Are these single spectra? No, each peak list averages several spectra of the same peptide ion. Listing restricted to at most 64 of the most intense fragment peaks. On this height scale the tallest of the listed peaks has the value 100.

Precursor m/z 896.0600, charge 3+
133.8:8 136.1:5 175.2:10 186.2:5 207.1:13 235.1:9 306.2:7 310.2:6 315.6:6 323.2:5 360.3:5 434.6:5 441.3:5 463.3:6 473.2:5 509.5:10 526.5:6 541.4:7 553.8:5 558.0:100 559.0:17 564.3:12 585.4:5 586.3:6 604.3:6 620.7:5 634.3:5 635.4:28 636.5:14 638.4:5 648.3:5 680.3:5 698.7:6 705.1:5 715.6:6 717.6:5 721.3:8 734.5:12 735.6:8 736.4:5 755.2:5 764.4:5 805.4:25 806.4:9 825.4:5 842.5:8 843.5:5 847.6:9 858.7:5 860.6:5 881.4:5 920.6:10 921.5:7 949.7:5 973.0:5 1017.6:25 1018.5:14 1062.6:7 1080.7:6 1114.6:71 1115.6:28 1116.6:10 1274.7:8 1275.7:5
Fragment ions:
175.2 y1 +R
463.3 y3 +C[Carbamidomethyl]Q
564.3 y4 +T
635.4 y5 +A
734.5 y6 +V
805.4 y7 +A
920.6 y8 +D
1017.6 y9 +P
509.5 y9^2+
1114.6 y10 +P
558.0 y10^2+
1274.7 y11 +C[Carbamidomethyl]
235.1 b2 +SF
306.2 b3 +A
604.3 b6 +QGI
764.4 b7 +C[Carbamidomethyl]
1080.7 b11
473.2 b5-H2O
586.3 b6-H2O
207.1 a2
636.5 y5 13C
806.4 y7 13C
921.5 y8 13C
1018.5 y9 13C
1115.6 y10 13C
1275.7 y11 13C
Shortlist: {"SFAQGIC[Carbamidomethyl]STGASSGTC[Carbamidomethyl]PPDAVATC[Carbamidomethyl]QR": 0.99}
Modified residues: carbamidomethylation on C7, carbamidomethylation on C16 and carbamidomethylation on C24 | Elemental formula: C107H172N34O41S3 | Intensity explained: 66%

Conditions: This sample is of Zea mays origin. Fragmentation by HCD. Fragment m/z values are accurate only to about 0.5.